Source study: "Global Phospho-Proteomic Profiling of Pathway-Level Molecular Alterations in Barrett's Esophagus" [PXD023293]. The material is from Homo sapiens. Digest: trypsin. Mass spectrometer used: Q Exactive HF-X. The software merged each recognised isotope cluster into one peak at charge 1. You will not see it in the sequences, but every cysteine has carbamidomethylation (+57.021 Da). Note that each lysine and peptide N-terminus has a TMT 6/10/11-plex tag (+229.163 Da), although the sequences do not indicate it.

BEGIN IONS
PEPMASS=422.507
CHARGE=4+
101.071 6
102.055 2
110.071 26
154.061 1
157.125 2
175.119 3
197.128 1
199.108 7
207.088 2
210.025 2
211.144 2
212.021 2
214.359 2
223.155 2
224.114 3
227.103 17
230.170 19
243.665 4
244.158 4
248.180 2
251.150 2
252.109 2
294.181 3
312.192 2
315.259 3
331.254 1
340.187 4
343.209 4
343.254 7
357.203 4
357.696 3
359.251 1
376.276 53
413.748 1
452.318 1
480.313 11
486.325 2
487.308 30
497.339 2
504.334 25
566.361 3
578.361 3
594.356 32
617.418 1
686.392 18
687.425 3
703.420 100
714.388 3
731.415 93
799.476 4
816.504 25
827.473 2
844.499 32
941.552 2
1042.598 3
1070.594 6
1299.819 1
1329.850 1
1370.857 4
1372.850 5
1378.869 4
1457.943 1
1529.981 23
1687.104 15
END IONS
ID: IHNHLPEIQK [almost certain]
Mods: only the fixed ones; Molecular formula: C71[13C]8H129N19[15N]2O19; Monoisotopic mass: 1685.9983 Da; Matched intensity: 82%; Bonds covered: 9 of 9; Organism: Homo sapiens
Interpreted peaks: 703.420 is a4, 731.415 is b4, 376.276 is y1, 594.356 is b3, 844.499 is b5, 487.308 is y2-NH3, 110.071 is imm(H), 816.504 is a5, 504.334 is y2, 230.170 is intact tag, 227.103 is internal PE, 480.313 is b2, 343.254 is b1, 199.108 is internal PE-CO, 1070.594 is b7, 101.071 is imm(Q), 244.158 is y2-NH3 2+, 340.187 is internal LPE, 357.203 is b4-H2O 2+, 315.259 is a1, 566.361 is a3, 714.388 is b4-NH3, 357.696 is b4-NH3 2+, 224.114 is internal HN-CO, 1042.598 is a7, 941.552 is b6, 827.473 is b5-NH3, 252.109 is internal HN, 486.325 is y2-H2O, 251.150 is internal HL, 223.155 is internal HL-CO, 211.144 is internal LP, 102.055 is imm(E), 617.418 is y3, 452.318 is a2, 413.748 is b5-H2O 2+, 359.251 is y1-NH3